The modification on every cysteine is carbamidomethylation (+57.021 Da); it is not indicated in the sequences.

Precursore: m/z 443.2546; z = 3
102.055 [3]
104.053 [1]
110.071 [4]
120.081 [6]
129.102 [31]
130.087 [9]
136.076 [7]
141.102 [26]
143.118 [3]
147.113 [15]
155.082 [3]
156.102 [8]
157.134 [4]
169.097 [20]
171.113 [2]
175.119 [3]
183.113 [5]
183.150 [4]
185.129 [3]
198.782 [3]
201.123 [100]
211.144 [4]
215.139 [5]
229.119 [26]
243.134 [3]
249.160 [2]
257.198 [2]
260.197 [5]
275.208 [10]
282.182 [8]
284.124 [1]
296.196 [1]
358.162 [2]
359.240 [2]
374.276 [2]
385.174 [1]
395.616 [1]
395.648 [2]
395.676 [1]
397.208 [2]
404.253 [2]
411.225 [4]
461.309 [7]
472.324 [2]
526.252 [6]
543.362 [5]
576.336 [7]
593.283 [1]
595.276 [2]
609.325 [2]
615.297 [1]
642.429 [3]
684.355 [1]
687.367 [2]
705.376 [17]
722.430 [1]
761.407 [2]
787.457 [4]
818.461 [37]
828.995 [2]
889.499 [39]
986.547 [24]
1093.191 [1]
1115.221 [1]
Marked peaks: 147.11: y1+ +K; 275.21: y2+ +K; 374.28: y3+ +V; 461.31: y4+ +S; 576.34: y5+ +D; 705.38: y6+ +E; 818.46: y7+ +L; 889.50: y8+ +A; 986.55: y9+ +P; 229.12: b2+ +DI; 129.10: y1-H2O+; 130.09: y1-NH3+; 257.20: y2-H2O+; 687.37: y6-H2O+; 201.12: a2+; 141.10: internal PA-CO; 157.13: internal AL-CO; 169.10: internal PA; 183.15: internal LP-CO; 185.13: internal AL; 211.14: internal LP; 282.18: internal LPA; 358.16: internal LED; 411.23: internal PALE; 526.25: internal PALED; 102.06: immonium E
Putative peptide: DILPALEDSVKK (prob. 0.99)
Chemical formula: C59H102N14O20; Theoretical neutral mass: 1326.7395 Da; Mass error: +1.9 ppm; Share of listed intensity explained: 80%; Bonds covered: 10 of 11; Precursor neutral mass: 1326.742 Da; Order not shown by the fragments: D1-I2
Probably co-isolated: ELVALIAR/2 at m/z 442.78, with 175.12: y1+; 243.13: b2+; 359.24: y3+; 472.32: y4+; 543.36: y5+; 642.43: y6+

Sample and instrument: The sample is from Schistosoma mansoni. Recorded for this sample: material: esophageal fragment; time: adult, 45 days after mouse infection. Enzymatic digestion was performed using trypsin.